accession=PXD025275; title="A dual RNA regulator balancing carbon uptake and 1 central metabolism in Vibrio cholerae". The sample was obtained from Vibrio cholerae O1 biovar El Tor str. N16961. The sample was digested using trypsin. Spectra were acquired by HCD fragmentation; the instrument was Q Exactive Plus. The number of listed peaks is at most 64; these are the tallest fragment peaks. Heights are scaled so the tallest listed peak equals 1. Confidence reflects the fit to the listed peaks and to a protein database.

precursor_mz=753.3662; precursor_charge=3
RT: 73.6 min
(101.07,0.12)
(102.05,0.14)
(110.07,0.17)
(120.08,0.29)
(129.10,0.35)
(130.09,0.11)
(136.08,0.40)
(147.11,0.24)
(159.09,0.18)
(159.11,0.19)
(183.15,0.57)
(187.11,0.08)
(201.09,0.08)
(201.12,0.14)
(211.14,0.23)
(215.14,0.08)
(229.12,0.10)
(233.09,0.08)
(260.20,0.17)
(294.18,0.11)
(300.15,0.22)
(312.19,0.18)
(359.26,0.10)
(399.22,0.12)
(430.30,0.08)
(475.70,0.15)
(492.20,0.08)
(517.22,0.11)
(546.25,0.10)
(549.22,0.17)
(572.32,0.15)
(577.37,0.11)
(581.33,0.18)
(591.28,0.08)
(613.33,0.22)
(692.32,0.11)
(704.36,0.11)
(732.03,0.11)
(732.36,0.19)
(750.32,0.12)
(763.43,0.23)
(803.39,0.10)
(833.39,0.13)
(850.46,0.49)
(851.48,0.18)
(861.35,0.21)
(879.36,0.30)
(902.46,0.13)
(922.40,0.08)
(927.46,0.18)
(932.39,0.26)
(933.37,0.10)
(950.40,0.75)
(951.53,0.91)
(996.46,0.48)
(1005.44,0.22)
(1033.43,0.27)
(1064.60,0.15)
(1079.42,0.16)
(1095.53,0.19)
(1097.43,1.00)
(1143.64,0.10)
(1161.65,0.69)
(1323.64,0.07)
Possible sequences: {"EMFRGEEAM[+15.9949]PLTSGEFAVLK": 0.99}
Modifications: oxidation on M9; Monoisotopic mass: 2257.0759 Da; Error: +0.4 ppm; Cleavages seen: 12 of 19; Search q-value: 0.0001; From protein: DNA-binding dual transcriptional regulator OmpR (VC_2714, Q9KNL8); Protein positions: 151-170
Interpreted peaks:
147.11 y1
260.20 y2
359.26 y3
430.30 y4
577.37 y5
763.43 y7
850.46 y8
1064.60 y10
1161.65 y11
581.33 y11^2
750.32 b6
879.36 b7
950.40 b8
475.70 b8^2
1097.43 b9
549.22 b9^2
129.10 y1-H2O
130.09 y1-NH3
1143.64 y11-H2O
572.32 y11-H2O^2
546.25 b4-H2O
861.35 b7-H2O
932.39 b8-H2O
933.37 b8-NH3
1033.43 b9-CH4SO
1079.42 b9-H2O
102.05 a1
233.09 a2
922.40 a8
732.03 precursor-CH4SO^3
183.15 internal-PL-CO
201.09 internal-EA
211.14 internal-PL
215.14 internal-LT
294.18 internal-PLT-H2O
312.19 internal-PLT
399.22 internal-PLTS
120.08 immonium F